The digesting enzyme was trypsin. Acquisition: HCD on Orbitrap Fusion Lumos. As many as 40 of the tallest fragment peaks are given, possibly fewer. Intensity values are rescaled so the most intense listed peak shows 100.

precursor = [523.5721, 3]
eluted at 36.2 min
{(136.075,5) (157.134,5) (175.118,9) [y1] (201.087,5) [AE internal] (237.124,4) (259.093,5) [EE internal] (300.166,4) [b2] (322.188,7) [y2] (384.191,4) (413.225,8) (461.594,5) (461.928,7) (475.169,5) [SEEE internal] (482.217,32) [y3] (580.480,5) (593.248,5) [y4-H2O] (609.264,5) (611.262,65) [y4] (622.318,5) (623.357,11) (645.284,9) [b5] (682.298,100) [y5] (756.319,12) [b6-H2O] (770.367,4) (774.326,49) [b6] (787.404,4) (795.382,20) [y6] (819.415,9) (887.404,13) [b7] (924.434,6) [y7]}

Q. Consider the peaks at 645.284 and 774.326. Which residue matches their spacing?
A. It works out to 129.042, which fits glutamate (E) (residue mass 129.043).

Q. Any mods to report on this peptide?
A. Yes, it carries a diglycine remnant of ubiquitin on K2 and carbamidomethylation on C10.

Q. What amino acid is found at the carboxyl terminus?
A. Arginine, symbol R.

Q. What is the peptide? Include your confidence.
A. GK(+114.04)SEEELAEC(+57.02)FR
Probability: 99%
Not ruled out: none in contention

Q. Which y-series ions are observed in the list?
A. y1, y2, y3, y4, y5, y6 and y7.

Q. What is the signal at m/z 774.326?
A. m/z 774.326 corresponds to b6, i.e. the first 6 residues (GKSEEE), charge 1+.